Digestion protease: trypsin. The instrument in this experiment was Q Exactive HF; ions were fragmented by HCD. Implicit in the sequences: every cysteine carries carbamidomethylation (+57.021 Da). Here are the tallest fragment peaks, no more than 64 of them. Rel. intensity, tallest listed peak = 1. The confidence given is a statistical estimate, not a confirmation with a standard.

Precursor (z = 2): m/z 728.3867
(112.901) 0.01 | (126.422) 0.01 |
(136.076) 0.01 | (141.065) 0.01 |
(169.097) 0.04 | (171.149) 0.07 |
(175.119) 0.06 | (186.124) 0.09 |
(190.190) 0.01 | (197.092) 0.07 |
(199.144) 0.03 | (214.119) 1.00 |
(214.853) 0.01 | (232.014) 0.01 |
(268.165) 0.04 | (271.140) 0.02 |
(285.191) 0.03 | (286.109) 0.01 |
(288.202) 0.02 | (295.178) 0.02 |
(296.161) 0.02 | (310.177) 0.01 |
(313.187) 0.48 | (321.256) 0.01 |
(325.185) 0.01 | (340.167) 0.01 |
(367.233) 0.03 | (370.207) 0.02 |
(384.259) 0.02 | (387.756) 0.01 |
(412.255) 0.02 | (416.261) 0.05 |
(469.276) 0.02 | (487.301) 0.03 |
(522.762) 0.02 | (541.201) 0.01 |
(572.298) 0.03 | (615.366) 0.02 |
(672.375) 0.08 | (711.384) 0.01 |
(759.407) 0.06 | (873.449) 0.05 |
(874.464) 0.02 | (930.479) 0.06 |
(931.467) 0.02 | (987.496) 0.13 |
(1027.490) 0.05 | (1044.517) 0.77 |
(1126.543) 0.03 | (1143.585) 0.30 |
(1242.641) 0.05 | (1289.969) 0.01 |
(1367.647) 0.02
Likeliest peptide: VNVVGGGNSGQAGAIR [99%]
Chemical formula: C59H102N22O21; Share of listed intensity explained: 89%; Cleavages seen: 12 of 15; Measured neutral mass: 1454.759 Da
Assigned peaks:
ion	m/z
internal VV-CO	171.149
y1	175.119
a2	186.124
b2-NH3	197.092
internal VV	199.144
b2	214.119
internal VGGG	271.140
a3	285.191
y2	288.202
b3-H2O	295.178
b3-NH3	296.161
b3	313.187
internal NVVG	370.207
a4	384.259
b4	412.255
y4	416.261
b5	469.276
y5	487.301
y12^2	522.762
y13^2	572.298
y7	672.375
y8	759.407
y9	873.449
y10	930.479
y11	987.496
y12-NH3	1027.490
y12	1044.517
y13	1143.585